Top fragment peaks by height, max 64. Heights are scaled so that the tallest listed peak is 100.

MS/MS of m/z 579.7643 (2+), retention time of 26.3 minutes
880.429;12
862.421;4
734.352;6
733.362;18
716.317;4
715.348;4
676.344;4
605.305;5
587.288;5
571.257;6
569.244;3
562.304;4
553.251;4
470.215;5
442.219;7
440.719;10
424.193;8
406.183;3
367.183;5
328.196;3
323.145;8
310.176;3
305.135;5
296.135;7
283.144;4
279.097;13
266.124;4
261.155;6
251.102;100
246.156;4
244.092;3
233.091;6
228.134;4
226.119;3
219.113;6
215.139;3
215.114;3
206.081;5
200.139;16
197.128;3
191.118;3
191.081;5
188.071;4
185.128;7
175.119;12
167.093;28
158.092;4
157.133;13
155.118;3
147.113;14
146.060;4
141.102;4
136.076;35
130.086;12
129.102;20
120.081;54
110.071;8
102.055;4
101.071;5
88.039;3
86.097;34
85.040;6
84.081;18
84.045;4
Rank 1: DYFGAH(+57.02)TYK
Estimated confidence: 0.75
Precursor neutral mass: 1157.514 Da
Identified fragments: imm(K-NH3) at 84.081 | a1 at 88.039 | imm(H) at 110.071 | imm(F) at 120.081 | y1-H2O at 129.102 | y1-NH3 at 130.086 | imm(Y) at 136.076 | y1 at 147.113 | a2 at 251.102 | internal-AH(+57.02) at 266.124 | b2 at 279.097 | internal-H(+57.02)T at 296.135 | y2 at 310.176 | internal-GAH(+57.02) at 323.145 | y6²⁺ at 367.183 | internal-GAH(+57.02)T at 424.193 | y7²⁺ at 440.719 | internal-FGAH(+57.02) at 470.215 | y4-H2O at 587.288 | y4 at 605.305 | y5 at 676.344 | y6-H2O at 715.348 | y6 at 733.362 | y7-H2O at 862.421 | y7 at 880.429

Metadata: Sampled organism(s): Escherichia coli. For digestion, trypsin was used. Spectra were acquired by HCD fragmentation; the instrument was Q Exactive.